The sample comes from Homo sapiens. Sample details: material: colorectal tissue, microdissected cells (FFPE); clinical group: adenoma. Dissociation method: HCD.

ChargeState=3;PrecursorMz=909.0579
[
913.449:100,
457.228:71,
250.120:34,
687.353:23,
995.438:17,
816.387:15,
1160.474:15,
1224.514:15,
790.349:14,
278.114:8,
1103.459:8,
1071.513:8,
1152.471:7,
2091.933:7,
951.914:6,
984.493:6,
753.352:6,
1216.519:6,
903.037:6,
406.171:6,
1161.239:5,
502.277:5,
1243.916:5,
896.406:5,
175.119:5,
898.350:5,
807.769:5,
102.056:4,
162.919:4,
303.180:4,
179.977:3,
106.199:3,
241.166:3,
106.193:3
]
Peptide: NYQNSESGEKN[Deamidated]EGSESAPEGQAQQR - 0.99
Modified residues: deamidation on N11; Monoisotopic mass: 2724.1495 Da; Protein match: Y-box-binding protein 1 (YBX1, P67809); Residues: 161-185; Protein's organism: Homo sapiens; Observed mass: 2724.152 Da
Fragment assignments:
175.119 → y1
303.180 → y2
502.277 → y4
687.353 → y6
816.387 → y7
913.449 → y8
457.228 → y8(2+)
984.493 → y9
1071.513 → y10
951.914 → y18(2+)
995.438 → y19(2+)
1103.459 → y21(2+)
1224.514 → y23(2+)
278.114 → b2
406.171 → b3
896.406 → y8-17
898.350 → b17-17(2+)
250.120 → a2
903.037 → parent-18(3+)
102.056 → immonium E